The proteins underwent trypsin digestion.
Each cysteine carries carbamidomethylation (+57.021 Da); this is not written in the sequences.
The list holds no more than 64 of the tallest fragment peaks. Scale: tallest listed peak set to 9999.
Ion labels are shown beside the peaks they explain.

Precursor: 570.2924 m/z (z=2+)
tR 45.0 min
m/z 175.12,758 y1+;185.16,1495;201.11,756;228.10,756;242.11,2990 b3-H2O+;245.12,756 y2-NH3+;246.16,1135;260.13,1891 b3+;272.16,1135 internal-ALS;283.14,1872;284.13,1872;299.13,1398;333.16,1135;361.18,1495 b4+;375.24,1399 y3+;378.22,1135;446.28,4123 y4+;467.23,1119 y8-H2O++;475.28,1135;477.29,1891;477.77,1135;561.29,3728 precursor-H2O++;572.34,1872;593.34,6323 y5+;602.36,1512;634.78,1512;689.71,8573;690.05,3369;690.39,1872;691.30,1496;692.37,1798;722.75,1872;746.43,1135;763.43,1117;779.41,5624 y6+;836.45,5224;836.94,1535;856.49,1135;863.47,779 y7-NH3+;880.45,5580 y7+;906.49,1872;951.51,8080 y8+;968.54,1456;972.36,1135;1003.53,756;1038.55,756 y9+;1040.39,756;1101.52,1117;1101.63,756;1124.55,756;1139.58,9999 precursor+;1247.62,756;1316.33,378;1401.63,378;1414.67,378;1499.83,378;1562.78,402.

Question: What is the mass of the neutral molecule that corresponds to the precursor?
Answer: M = (m/z − 1.00728) × 2 = 1138.570 Da.

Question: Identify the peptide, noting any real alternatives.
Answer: {"TSATWFALSR": 0.99}

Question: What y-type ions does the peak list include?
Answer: y1, y3, y4, y5, y6, y7, y8 and y9.

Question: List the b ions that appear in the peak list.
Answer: b3 and b4.